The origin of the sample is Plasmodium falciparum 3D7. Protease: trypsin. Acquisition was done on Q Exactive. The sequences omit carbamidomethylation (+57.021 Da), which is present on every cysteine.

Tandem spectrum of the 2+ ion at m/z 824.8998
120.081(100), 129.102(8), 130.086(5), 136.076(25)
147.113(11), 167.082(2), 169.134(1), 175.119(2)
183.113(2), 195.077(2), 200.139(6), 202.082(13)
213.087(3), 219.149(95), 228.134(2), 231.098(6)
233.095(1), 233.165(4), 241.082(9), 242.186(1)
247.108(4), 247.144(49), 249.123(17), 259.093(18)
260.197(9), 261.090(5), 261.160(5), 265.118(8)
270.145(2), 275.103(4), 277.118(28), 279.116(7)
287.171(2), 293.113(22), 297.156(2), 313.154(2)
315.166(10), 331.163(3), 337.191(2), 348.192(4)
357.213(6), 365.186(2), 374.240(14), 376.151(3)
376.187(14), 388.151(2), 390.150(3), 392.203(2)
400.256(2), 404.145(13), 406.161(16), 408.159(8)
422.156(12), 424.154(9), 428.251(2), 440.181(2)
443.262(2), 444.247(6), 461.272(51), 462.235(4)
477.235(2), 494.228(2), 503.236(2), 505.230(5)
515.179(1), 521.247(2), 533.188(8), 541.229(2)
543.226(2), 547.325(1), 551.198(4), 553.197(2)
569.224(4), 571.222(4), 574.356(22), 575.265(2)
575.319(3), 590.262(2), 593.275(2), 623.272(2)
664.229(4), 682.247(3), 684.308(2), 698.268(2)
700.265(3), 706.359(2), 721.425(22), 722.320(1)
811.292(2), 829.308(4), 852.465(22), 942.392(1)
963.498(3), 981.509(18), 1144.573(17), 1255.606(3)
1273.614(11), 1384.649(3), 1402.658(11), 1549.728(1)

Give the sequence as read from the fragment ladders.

The precursor's neutral mass is 1647.785 Da, given m/z 824.8998 and charge 2+.

Beginning at water plus a proton (19.018), read the y ions from the C-terminus:
y1 147.113: +128.095 = K
y2 260.197: +113.084 = L/I
y3 374.240: +114.043 = N
y4 461.272: +87.032 = S
y5 574.356: +113.084 = L/I
y6 721.425: +147.069 = F
y7 852.465: +131.040 = M
y8 981.509: +129.044 = E
y9 1144.573: +163.064 = Y
y10 1273.614: +129.041 = E
y11 1402.658: +129.044 = E
y12 1549.728: +147.070 = F
What is left from the last y ion to MH+: 99.06 = V

Starting from a proton (1.007), the b series reads from the N-terminus:
b2 247.144: +246.137 = possibly F + V (order not shown)
b3 376.187: +129.043 = E
b4 505.230: +129.043 = E

The peptide VFEEYEMFISNIK is the match, with a theoretical mass of 1647.785 Da. The ladders do not distinguish L from I.

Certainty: confident
Fragment assignments: 120.08 = F immonium; 129.10 = y1-H2O; 130.09 = y1-NH3; 136.08 = Y immonium; 147.11 = y1; 200.14 = int(NI-CO); 202.08 = int(SN); 219.15 = a2; 228.13 = int(NI); 231.10 = int(EE-CO); 233.10 = int(EM-CO); 233.17 = int(FI-CO); 241.08 = int(EE-H2O); 242.19 = y2-H2O; 247.14 = b2; 249.12 = int(FE-CO); 259.09 = int(EE); 260.20 = y2; 261.09 = int(EM); 261.16 = int(FI); 265.12 = int(EY-CO); 275.10 = int(EY-H2O); 277.12 = int(FE); 279.12 = int(MF); 293.11 = int(EY); 297.16 = int(ISN-H2O); 315.17 = int(ISN); 348.19 = a3; 357.21 = y3-NH3; 374.24 = y3; 376.19 = b3; 388.15 = int(FEE-H2O); 390.15 = int(EMF-H2O); 392.20 = int(MFI); 404.15 = int(EEY-H2O); 406.16 = int(FEE); 408.16 = int(EMF); 422.16 = int(EEY); 424.15 = int(YEM); 428.25 = int(ISNI); 443.26 = y4-H2O; 444.25 = y4-NH3; 461.27 = y4; 462.24 = int(FISN); 477.24 = a4; 505.23 = b4; 521.25 = int(EMFI); 551.20 = int(EEYE); 553.20 = int(EYEM); 569.22 = int(FEEY); 571.22 = int(YEMF); 574.36 = y5; 721.43 = y6; 852.47 = y7; 963.50 = y8-H2O; 981.51 = y8; 1144.57 = y9; 1255.61 = y10-H2O; 1273.61 = y10; 1384.65 = y11-H2O; 1402.66 = y11; 1549.73 = y12